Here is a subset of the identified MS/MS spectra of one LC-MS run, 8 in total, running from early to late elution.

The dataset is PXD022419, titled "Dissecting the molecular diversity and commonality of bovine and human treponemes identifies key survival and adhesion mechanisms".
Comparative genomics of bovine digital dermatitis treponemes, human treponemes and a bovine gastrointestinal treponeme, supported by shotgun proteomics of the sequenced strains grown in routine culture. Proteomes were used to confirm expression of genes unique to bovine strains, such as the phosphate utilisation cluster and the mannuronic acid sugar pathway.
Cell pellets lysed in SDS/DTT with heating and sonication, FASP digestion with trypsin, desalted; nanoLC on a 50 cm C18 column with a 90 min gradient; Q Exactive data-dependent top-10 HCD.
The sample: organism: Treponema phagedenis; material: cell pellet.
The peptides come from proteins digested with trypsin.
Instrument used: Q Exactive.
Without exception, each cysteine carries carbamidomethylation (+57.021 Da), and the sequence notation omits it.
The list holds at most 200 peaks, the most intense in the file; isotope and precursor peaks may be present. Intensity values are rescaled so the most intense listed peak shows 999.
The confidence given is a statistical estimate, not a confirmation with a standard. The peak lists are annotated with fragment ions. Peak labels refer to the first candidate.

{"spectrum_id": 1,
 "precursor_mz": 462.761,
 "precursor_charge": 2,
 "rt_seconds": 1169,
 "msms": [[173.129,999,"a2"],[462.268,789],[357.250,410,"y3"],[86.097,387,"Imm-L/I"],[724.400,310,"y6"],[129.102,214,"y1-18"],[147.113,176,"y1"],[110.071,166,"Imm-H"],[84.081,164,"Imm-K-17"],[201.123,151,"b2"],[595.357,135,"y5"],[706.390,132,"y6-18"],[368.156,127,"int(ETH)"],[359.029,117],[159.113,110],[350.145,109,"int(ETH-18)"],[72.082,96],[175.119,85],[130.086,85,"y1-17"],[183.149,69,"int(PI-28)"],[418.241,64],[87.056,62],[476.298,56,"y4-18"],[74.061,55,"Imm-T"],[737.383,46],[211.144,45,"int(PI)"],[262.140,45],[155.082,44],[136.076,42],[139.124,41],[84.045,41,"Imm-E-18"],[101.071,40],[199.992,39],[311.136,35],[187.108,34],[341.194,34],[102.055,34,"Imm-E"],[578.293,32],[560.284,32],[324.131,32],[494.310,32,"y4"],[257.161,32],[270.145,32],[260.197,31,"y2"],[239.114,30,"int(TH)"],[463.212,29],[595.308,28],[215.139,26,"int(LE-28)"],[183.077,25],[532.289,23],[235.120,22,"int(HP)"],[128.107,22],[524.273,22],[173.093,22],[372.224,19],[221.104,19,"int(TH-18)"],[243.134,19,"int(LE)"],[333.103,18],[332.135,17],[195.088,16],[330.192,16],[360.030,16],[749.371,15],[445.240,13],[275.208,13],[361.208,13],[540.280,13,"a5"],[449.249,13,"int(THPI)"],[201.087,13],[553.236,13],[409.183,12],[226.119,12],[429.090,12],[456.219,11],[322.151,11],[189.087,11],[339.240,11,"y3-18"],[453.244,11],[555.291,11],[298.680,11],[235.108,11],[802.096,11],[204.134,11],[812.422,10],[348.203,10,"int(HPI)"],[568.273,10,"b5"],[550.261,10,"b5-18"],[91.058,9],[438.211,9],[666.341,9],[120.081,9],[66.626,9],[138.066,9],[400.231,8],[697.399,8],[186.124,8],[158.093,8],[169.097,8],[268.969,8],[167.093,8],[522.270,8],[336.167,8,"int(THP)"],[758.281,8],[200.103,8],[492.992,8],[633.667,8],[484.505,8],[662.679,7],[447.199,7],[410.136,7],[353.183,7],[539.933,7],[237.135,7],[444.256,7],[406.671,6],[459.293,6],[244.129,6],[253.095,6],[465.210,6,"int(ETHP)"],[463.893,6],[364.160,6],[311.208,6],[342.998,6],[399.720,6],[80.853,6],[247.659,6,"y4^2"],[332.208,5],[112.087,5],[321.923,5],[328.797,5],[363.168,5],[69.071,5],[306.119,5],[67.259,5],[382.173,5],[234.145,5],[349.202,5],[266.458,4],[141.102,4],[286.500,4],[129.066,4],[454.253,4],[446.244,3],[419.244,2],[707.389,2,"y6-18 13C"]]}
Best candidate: SLETHPIK
Match confidence: 99%
Mods: none; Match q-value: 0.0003; Protein: Adenosine deaminase (FUT82_15755, A0A0B7GX90); Position in protein: 244-251
Probably co-isolated: TKVHM[+15.9949]NVGTIGHVDHGK (4+, m/z 462.24): y2 at 204.134, y3 at 341.194, y4 at 456.219, y5 at 555.291, y7 at 749.371

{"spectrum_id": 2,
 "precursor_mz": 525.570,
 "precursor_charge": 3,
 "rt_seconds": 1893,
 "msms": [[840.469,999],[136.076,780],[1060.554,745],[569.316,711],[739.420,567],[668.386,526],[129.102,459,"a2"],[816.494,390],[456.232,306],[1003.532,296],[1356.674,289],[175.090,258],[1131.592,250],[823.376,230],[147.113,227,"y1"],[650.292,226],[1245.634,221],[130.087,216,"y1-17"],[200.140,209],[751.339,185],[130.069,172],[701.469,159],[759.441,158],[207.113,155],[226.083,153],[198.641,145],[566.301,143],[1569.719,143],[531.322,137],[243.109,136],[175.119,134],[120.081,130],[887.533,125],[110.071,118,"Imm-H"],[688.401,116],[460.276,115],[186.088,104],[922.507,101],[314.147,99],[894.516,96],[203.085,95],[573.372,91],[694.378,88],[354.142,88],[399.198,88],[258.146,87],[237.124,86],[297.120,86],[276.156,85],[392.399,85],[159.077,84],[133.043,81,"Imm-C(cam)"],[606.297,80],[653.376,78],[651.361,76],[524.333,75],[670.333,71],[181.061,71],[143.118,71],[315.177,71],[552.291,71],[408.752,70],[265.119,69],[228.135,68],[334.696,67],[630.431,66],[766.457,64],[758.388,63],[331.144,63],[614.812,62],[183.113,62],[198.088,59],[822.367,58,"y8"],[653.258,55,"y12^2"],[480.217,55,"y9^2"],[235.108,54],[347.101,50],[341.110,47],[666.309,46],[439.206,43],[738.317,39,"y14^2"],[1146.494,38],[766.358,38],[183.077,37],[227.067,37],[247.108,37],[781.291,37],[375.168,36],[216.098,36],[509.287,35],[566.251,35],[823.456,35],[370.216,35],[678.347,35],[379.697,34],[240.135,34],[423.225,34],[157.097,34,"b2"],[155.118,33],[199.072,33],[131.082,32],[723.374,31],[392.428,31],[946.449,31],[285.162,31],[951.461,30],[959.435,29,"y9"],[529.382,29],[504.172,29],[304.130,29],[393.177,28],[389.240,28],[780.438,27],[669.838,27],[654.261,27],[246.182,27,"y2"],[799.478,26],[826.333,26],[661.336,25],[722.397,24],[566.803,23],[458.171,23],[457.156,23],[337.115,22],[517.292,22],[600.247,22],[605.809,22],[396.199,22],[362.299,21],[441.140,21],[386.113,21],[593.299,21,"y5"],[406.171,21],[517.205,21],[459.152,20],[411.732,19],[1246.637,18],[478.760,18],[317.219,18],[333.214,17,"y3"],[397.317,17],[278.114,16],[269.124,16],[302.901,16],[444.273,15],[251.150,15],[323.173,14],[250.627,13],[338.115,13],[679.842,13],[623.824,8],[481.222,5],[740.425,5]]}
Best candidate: VGICGEHGGDMESVK
Match confidence: 90%
Mods: only the fixed ones; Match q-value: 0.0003; Protein: Pyruvate, phosphate dikinase (ppdK, A0A0B7GVS2); Position in protein: 848-862

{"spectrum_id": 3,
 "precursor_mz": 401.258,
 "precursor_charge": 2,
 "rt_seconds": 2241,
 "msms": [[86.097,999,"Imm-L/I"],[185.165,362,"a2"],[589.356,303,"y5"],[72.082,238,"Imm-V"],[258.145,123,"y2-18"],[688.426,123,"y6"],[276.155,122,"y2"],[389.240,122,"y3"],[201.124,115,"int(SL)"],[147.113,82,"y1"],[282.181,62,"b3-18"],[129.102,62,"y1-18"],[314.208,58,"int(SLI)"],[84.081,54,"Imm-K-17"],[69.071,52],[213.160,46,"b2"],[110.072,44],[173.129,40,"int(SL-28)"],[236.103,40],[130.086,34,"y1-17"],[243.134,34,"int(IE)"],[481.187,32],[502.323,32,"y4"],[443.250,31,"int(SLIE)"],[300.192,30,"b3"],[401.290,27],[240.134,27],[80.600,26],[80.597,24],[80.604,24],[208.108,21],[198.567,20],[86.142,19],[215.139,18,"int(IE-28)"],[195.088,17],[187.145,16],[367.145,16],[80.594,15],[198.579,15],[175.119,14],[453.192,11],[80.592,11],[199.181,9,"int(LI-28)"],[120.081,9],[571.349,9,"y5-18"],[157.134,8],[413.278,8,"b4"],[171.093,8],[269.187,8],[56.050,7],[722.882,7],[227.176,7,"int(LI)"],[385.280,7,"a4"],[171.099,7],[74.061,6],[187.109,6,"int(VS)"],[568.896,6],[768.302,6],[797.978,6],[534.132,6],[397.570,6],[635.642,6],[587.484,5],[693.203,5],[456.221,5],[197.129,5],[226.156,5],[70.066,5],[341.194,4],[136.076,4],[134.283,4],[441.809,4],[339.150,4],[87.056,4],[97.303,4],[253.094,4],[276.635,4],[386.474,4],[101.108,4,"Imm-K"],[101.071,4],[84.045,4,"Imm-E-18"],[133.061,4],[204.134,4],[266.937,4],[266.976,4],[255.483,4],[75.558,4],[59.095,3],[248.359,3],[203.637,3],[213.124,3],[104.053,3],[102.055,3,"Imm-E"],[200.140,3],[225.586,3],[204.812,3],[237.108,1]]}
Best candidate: IVSLIEK
Match confidence: 99%
Mods: none; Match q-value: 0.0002; Protein: Thioredoxin (trxA, A0A0B7GX02); Position in protein: 97-103

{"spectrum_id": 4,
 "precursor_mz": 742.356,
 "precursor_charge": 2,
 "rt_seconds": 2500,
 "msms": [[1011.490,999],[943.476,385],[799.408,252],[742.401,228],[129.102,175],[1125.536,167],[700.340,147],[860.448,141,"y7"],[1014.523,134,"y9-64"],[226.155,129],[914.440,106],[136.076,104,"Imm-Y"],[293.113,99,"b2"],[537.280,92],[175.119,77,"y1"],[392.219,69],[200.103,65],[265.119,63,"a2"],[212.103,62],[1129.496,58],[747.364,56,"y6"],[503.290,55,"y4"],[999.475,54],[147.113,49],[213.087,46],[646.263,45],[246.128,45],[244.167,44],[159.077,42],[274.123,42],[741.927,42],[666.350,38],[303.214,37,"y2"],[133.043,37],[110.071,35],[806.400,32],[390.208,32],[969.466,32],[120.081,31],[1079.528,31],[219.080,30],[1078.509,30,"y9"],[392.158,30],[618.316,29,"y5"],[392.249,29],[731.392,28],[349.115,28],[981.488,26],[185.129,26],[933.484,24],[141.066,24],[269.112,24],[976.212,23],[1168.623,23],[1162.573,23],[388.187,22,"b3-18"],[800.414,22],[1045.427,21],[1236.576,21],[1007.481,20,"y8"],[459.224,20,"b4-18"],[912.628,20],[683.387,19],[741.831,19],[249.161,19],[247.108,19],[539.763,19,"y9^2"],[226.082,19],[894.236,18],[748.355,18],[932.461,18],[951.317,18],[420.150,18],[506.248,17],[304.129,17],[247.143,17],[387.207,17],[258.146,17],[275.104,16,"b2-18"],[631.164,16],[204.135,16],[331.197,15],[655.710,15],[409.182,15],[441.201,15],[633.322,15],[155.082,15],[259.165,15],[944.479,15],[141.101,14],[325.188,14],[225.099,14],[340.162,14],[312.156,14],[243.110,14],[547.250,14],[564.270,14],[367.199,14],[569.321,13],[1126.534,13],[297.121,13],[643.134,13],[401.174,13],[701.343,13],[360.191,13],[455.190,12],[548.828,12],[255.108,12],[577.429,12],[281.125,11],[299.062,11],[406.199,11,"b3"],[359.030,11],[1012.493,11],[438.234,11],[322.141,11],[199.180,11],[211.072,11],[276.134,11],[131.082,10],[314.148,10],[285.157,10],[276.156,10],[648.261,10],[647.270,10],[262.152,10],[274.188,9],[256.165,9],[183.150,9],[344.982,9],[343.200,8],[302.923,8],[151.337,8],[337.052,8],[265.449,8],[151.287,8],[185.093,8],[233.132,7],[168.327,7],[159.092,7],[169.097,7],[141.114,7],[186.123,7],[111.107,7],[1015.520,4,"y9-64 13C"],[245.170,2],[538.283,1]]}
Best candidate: EYLAM[+15.9949]LEDAEKR
Match confidence: 90%
Mods: oxidation on M5; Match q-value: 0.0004; Protein: Threonine--tRNA ligase (thrS, A0A0B7GZ01); Position in protein: 171-182
Probably co-isolated: GTAQNPDVYFQSR (2+, m/z 741.85): b2 at 159.077, y2 at 262.152, y3 at 390.208, y4 at 537.280, y5 at 700.340, y6 at 799.408, y7 at 914.440, y8 at 1011.490, y9 at 1125.536

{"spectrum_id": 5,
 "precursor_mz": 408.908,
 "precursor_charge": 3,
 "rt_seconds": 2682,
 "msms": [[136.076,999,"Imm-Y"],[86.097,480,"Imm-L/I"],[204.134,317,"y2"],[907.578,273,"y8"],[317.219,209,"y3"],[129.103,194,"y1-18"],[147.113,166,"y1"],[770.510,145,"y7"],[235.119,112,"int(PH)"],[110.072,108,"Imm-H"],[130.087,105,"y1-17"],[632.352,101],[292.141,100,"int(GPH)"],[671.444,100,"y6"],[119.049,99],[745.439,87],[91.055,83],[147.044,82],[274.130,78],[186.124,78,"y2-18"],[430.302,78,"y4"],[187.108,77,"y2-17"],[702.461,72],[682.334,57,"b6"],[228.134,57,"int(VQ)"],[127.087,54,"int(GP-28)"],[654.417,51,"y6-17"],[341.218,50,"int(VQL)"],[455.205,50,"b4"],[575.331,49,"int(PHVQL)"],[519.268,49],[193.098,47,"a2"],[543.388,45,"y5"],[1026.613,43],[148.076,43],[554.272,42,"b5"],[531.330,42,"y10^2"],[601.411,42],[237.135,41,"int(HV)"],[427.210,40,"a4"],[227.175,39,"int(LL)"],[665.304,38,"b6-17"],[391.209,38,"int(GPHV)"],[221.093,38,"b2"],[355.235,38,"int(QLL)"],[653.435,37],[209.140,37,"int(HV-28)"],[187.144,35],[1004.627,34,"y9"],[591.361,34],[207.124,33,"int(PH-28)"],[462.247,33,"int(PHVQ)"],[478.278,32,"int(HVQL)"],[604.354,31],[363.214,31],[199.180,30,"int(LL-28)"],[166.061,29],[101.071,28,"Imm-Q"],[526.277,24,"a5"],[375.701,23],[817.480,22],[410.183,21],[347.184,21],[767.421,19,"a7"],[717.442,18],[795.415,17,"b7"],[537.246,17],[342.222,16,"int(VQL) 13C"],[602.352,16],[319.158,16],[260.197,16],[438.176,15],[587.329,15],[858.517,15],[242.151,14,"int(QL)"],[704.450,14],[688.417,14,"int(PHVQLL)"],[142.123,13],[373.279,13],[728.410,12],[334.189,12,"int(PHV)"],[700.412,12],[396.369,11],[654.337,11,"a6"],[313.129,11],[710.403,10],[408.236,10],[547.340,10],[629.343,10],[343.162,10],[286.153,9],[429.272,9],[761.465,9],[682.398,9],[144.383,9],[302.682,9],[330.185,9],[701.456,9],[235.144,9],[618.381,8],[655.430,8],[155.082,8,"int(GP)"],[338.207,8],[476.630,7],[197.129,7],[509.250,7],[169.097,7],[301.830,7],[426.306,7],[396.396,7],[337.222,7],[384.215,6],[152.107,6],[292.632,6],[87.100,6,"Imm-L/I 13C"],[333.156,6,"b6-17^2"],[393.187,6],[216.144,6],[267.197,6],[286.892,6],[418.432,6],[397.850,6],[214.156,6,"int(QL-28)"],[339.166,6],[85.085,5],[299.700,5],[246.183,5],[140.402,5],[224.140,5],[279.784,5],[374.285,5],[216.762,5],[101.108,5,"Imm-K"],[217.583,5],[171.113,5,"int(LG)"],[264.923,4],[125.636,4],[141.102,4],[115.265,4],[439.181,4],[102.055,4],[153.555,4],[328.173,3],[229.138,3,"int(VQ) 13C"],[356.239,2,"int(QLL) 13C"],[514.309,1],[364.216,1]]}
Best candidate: YGPHVQLLLGK
Match confidence: 99%
Mods: none; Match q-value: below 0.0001; Protein: FprA family A-type flavoprotein (FUT82_13570, A0A0B7GWN0); Position in protein: 205-215

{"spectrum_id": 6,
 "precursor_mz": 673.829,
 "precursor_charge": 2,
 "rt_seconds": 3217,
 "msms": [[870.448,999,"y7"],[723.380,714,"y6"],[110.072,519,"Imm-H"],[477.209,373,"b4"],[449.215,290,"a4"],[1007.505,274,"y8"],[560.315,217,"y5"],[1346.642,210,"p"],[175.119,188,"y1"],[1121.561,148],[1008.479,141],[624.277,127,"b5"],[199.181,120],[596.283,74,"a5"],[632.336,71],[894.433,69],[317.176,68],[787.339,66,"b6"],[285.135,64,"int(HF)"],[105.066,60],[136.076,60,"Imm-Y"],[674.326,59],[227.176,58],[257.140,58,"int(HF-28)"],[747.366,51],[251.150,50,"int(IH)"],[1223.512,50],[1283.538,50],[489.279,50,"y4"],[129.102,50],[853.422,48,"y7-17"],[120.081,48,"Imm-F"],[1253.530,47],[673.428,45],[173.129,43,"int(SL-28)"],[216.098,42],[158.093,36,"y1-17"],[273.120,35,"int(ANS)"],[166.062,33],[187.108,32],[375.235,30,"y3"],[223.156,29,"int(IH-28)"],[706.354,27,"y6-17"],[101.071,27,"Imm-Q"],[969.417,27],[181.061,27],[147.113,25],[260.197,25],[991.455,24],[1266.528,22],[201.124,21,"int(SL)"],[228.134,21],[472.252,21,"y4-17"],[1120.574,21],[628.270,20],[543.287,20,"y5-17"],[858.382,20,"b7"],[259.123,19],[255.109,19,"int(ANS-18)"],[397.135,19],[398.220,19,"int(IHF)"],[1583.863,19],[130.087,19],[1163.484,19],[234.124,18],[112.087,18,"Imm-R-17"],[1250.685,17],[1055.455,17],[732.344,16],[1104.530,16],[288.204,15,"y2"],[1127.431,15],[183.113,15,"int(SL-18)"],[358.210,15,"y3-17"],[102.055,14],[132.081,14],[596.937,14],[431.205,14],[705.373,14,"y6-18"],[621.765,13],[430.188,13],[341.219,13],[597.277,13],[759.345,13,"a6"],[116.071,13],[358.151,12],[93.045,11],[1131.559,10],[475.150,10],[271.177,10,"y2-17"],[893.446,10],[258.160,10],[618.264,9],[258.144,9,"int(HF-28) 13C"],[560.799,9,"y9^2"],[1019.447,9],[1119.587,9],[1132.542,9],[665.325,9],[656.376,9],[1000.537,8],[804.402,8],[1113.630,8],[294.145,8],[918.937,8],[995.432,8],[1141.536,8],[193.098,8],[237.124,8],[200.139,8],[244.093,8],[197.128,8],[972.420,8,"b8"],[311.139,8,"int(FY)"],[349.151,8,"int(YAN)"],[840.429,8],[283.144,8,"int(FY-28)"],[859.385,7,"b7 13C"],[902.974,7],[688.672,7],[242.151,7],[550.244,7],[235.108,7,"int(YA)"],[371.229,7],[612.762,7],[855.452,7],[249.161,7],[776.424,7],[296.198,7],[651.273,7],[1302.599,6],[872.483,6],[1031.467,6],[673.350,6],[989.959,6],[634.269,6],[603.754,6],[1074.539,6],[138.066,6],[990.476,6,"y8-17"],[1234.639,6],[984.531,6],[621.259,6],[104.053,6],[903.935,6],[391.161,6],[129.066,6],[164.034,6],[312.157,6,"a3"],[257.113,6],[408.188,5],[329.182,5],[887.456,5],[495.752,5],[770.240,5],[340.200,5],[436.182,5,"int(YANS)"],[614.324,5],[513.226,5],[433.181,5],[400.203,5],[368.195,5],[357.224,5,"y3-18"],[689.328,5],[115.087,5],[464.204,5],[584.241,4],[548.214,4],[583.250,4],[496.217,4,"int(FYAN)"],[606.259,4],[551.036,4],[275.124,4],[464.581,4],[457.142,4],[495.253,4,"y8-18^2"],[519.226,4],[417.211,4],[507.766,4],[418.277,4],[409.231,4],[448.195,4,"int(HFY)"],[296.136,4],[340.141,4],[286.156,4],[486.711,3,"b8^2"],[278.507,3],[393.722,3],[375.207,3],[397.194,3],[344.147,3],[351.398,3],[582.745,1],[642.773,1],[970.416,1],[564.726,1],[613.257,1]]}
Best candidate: [-17.0265]-QDIHFYANSLR
Match confidence: 99%
Mods: cyclisation to pyroglutamate on the N-terminus; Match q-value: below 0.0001

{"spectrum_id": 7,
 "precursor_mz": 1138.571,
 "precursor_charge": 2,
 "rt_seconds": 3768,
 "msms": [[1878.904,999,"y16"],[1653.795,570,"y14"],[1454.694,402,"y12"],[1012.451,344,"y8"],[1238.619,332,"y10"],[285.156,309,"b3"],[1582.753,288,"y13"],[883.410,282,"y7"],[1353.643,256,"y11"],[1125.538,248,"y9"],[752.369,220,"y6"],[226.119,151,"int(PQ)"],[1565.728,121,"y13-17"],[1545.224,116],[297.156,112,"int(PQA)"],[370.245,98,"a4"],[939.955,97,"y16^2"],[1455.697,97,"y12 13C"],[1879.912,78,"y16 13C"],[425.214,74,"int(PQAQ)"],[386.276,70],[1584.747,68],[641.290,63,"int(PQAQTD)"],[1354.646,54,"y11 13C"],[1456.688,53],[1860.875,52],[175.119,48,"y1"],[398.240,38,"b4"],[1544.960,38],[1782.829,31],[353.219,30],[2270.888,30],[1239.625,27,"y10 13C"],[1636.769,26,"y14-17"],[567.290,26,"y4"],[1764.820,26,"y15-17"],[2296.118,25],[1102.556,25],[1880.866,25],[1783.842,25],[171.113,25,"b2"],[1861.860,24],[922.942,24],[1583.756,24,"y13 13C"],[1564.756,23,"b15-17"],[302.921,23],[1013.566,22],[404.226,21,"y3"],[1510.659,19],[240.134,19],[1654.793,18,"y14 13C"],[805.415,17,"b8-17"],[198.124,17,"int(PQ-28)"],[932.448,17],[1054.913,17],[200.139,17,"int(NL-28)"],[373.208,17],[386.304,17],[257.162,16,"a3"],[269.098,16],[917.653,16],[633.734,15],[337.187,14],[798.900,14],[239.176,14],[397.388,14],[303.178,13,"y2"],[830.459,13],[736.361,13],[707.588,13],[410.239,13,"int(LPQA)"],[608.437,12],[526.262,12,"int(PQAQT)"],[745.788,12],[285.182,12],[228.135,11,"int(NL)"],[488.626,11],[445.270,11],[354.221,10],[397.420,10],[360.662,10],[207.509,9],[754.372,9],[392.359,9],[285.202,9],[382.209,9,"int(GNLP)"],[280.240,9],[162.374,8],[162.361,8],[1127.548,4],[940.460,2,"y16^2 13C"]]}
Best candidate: IGNLPQAQTDLLEMGQYTQR
Match confidence: 99%
Mods: none; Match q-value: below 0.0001; Protein: Cell division protein ZapA (FUT82_02835, A0A0B7GXB3); Position in protein: 71-90

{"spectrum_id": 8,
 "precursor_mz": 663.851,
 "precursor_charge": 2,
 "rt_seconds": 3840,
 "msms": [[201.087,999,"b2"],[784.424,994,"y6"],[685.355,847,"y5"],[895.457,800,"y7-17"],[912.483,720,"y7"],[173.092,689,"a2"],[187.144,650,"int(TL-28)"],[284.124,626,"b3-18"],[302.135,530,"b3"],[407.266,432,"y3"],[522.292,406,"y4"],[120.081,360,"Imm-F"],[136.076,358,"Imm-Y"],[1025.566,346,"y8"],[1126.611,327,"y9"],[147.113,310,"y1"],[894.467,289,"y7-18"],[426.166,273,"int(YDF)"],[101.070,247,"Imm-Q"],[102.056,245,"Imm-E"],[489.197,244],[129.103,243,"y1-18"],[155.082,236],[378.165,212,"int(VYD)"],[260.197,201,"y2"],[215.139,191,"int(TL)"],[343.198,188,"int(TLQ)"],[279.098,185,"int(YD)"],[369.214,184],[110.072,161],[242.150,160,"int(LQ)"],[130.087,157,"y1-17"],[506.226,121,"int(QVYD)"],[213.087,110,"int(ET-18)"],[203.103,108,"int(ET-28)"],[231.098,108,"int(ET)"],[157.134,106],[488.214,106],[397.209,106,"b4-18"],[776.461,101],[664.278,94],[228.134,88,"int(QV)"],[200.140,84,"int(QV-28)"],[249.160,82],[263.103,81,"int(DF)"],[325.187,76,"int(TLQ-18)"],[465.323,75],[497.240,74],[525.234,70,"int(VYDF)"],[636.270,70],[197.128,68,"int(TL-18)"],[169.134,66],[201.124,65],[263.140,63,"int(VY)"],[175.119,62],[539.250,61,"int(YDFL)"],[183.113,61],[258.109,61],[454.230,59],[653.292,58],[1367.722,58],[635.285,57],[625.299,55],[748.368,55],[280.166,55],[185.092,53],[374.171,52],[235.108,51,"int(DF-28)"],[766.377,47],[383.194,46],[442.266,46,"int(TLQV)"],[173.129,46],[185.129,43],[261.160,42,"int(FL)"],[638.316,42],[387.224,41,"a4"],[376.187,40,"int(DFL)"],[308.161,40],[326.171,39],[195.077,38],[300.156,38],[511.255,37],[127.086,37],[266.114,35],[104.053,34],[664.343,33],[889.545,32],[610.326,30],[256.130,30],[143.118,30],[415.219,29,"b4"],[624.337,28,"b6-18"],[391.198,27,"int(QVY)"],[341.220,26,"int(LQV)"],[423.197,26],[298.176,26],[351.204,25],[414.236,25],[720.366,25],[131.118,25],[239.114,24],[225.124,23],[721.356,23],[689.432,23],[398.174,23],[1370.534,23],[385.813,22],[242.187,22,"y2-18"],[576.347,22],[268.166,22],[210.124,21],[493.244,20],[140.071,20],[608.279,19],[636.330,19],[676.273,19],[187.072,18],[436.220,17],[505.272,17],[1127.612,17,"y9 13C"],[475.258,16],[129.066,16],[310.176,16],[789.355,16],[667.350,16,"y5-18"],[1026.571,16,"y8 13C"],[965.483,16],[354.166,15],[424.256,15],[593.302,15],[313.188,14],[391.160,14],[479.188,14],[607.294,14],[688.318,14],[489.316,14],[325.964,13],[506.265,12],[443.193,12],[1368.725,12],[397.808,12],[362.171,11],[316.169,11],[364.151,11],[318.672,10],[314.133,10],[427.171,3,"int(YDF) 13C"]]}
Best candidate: AETLQVYDFLK
Match confidence: 99%
Mods: none; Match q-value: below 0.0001; Protein: Ribosomal RNA small subunit methyltransferase A (rsmA, A0A0B7GT92); Position in protein: 268-278